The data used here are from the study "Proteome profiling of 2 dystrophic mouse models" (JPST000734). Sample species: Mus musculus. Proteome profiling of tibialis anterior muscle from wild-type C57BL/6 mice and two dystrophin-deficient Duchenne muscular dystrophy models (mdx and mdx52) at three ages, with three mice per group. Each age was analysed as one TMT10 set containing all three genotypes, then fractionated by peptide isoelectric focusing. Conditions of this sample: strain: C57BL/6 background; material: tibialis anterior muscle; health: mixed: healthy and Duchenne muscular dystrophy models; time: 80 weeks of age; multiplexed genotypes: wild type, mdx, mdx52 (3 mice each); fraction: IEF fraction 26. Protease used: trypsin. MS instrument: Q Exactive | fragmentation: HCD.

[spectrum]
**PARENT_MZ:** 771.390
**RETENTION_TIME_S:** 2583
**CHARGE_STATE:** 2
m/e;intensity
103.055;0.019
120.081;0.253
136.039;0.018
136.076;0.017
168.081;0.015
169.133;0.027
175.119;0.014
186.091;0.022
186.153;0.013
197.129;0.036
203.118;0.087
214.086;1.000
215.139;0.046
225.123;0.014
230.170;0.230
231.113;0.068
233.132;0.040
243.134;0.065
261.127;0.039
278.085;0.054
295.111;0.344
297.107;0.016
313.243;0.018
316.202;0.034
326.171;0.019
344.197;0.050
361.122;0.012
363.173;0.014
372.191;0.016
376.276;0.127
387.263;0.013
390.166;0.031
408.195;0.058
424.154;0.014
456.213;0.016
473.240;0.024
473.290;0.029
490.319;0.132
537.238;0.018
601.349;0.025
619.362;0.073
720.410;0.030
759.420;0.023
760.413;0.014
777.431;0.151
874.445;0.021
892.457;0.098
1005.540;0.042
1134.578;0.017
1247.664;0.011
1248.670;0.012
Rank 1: FM[+15.9949]IELDGTENK[+229.1629]
Posterior probability: 0.99
Modified residues: oxidation on M2 and a TMT 6/10/11-plex tag on K11 | Theoretical neutral mass: 1540.7646 Da | Intensity explained: 58% | Cleavages seen: 9 of 10 | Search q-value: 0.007 | From protein: Beta-enolase (Eno3, P21550) | Location: 93-103 | Precursor neutral mass: 1540.765 Da
Annotated peaks: {"immonium F": 120.081, "internal IE-28": 215.139, "internal IE-18": 225.123, "intact tag": 230.170, "b2-64": 231.113, "internal M[+15.9949]I-28": 233.132, "internal IE": 243.134, "internal M[+15.9949]I": 261.127, "b2": 295.111, "b3-64": 344.197, "y1": 376.276, "internal M[+15.9949]IE": 390.166, "b3": 408.195, "b4-64": 473.240, "y2-17": 473.290, "y2": 490.319, "b4": 537.238, "y3-18": 601.349, "y3": 619.362, "y4": 720.410, "y5-18": 759.420, "y5": 777.431, "y6-18": 874.445, "y6": 892.457, "y7": 1005.540, "y8": 1134.578, "y9": 1247.664, "y9 M+1": 1248.670}